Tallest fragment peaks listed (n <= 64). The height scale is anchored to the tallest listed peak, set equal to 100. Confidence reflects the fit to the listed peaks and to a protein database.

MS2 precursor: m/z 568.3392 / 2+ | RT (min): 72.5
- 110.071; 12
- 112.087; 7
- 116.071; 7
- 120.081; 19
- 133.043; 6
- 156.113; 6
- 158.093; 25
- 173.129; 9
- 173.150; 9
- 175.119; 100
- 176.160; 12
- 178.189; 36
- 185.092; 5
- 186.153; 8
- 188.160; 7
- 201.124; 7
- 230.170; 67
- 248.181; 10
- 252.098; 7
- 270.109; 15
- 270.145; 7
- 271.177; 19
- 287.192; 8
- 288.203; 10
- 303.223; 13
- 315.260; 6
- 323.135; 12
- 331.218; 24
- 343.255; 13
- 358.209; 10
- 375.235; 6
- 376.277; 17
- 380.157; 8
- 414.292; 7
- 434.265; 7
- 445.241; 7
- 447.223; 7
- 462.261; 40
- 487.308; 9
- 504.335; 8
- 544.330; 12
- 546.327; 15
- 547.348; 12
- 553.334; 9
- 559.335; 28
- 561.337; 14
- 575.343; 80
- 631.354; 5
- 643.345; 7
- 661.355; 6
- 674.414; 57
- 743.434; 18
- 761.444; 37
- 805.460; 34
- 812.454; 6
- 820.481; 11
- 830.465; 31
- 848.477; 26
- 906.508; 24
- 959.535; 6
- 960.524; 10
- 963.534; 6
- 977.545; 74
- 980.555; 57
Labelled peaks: 175.119 y1 +R; 288.203 y2 +L; 375.235 y3 +S; 561.337 y5 +VS; 805.460 y7 +ML; 331.218 b1 +[TMT6plex]-T; 462.261 b2 +M; 575.343 b3 +L; 674.414 b4 +V; 761.444 b5 +S; 848.477 b6 +S; 158.093 y1-NH3; 271.177 y2-NH3; 358.209 y3-NH3; 445.241 y4-NH3; 743.434 b5-H2O; 830.465 b6-H2O; 303.223 a1; 434.265 a2; 547.348 a3; 820.481 a6; 559.335 p-H2O^2; 173.129 int(SL-CO); 201.124 int(SL); 112.087 R-NH3 immonium; 230.170 tag ion
Best candidate: [TMT6plex]-TMLVSSLR
Confidence in the match: 99%
Modifications: a TMT 6/10/11-plex tag on the N-terminus | Chemical formula: C46[13C]4H91N12[15N]O14S | Calculated mass: 1134.6634 Da | Explained intensity: 58% | Protein match: Pyruvate carboxylase, mitochondrial (PC, P11498) | Protein positions: 753-760 | Organism: Homo sapiens

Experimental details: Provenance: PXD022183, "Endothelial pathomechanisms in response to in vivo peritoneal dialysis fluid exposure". The analysed material came from Homo sapiens. Micro-dissected arteriolar rings lysed in urea/thiourea/CHAPS buffer, FASP tryptic digestion, TMT 10-plex labelling, pooled, high-pH reverse-phase offline fractionation, low-pH nano-LC-MS/MS with data-dependent top-15 HCD on Orbitrap. Proteins were cut into peptides with trypsin. Instrument: Q Exactive, HCD.